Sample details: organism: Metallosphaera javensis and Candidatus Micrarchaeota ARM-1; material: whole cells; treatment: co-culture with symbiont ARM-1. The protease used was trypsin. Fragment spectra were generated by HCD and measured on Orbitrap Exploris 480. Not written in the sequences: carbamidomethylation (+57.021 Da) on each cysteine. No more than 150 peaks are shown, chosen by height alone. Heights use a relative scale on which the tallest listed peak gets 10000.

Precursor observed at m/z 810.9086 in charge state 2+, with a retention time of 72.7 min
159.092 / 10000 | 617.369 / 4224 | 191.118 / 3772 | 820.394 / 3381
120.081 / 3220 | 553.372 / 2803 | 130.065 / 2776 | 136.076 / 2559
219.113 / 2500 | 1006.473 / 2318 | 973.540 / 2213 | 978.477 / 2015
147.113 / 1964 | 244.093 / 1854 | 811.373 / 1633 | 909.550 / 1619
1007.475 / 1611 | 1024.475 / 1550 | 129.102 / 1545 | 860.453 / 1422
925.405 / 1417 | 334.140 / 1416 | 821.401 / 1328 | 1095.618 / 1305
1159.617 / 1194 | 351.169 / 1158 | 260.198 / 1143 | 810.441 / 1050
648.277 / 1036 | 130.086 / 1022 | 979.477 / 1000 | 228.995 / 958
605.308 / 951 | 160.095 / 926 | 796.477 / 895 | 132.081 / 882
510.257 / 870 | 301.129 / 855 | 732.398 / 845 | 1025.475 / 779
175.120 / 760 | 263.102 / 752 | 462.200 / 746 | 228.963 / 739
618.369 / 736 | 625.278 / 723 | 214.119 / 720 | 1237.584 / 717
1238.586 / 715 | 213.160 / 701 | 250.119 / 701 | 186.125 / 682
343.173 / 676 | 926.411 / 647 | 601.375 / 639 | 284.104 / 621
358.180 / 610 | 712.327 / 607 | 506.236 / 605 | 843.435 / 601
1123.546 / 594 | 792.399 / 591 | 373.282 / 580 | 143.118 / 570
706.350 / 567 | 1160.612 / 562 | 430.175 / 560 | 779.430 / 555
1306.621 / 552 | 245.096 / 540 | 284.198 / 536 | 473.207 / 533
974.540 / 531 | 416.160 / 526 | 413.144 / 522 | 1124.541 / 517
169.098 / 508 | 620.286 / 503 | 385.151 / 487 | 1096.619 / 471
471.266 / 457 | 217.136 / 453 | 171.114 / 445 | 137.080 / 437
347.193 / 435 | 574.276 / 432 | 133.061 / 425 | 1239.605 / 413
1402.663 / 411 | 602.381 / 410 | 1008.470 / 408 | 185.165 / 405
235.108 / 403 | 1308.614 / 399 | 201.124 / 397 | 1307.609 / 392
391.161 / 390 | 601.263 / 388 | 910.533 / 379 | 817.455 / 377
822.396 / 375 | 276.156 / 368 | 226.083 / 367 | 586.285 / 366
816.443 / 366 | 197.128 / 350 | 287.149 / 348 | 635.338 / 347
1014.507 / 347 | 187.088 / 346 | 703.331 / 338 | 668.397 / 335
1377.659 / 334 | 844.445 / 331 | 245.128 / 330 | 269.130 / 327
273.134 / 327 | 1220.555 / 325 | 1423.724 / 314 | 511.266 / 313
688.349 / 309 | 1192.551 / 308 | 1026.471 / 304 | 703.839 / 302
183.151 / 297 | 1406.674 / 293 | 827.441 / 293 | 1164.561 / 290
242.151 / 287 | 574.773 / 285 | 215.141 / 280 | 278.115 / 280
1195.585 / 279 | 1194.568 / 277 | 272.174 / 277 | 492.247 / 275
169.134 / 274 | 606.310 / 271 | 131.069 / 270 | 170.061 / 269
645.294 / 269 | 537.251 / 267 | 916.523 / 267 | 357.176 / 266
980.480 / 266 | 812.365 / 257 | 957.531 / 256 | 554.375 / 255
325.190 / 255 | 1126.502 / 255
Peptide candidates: {"AFDQWLQDPM[Oxidation]IIK": "confident, 99%"}
Modifications: oxidation on M10
Formula: C75H113N17O21S
Calculated mass: 1619.8018 Da
Observed mass: 1619.803 Da
Annotated peaks: [(147.113, "y1"), (260.198, "y2"), (373.282, "y3"), (617.369, "y5"), (732.398, "y6"), (860.453, "y7"), (973.540, "y8"), (1159.617, "y9"), (219.113, "b2"), (334.140, "b3"), (462.200, "b4"), (648.277, "b5"), (129.102, "y1-H2O"), (130.086, "y1-NH3"), (553.372, "y5-CH4SO"), (668.397, "y6-CH4SO"), (843.435, "y7-NH3"), (1095.618, "y9-CH4SO"), (635.338, "y10-H2O 2+"), (191.118, "a2"), (620.286, "a5"), (357.176, "int(LQD)"), (358.180, "int(PM[Oxidation]I)"), (391.161, "int(FDQ)"), (430.175, "int(DQW)"), (471.266, "int(PM[Oxidation]II)"), (473.207, "int(DPM[Oxidation]I)"), (120.081, "Imm-F"), (159.092, "Imm-W"), (160.095, "Imm-W iso1"), (554.375, "y5-CH4SO iso1"), (618.369, "y5 iso1"), (844.445, "y7-NH3 iso1"), (974.540, "y8 iso1"), (1096.619, "y9-CH4SO iso1"), (1160.612, "y9 iso1")]
Probable co-eluting peptide: RADYVTNWWNVVNWDYAEK, charge 3, m/z 810.38; its peaks: y2 276.156, b3 343.173, y3 347.193, b4 506.236, y4 510.257, b5 605.308, b6 706.350, b7 820.394, y7 925.405, b8 1006.473, y8 1024.475, y9 1123.546, b9 1192.551, y10 1237.584